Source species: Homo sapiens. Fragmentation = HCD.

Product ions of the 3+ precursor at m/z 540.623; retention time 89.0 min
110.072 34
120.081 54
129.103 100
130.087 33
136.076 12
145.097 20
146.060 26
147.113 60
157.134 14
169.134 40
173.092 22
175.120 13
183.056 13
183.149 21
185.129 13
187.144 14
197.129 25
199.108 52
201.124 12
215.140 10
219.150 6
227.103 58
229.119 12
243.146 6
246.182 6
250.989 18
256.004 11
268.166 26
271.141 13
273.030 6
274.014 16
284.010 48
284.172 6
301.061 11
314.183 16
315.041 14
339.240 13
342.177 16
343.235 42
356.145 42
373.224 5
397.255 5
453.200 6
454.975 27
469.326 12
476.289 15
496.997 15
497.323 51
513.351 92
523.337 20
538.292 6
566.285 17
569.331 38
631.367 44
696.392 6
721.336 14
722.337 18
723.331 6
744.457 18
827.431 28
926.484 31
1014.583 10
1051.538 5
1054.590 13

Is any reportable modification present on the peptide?
No modification to report.

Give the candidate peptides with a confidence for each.
PEEPIKVEEPEPVK
Confidence in the match: secure, 99%

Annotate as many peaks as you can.
y1-H2O 129.103
y1-NH3 130.087
y1 147.113
a2 199.108
b2 227.103
y2 246.182
int(PIK) 339.240
y3 343.235
b3 356.145
b4 453.200
a5 538.292
b5 566.285
y5 569.331
int(PIKVEE) 696.392
y8 926.484
b9 1051.538
y9 1054.590

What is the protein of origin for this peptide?
SKA complex subunit 1 (SKA1, Q96BD8), residues 112 to 125.

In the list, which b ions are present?
b2, b3, b4, b5 and b9.

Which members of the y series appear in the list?
y1, y2, y3, y5, y8 and y9.

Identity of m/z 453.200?
The signal at m/z 453.200 corresponds to b4, namely the first 4 residues (PEEP), charge 1+.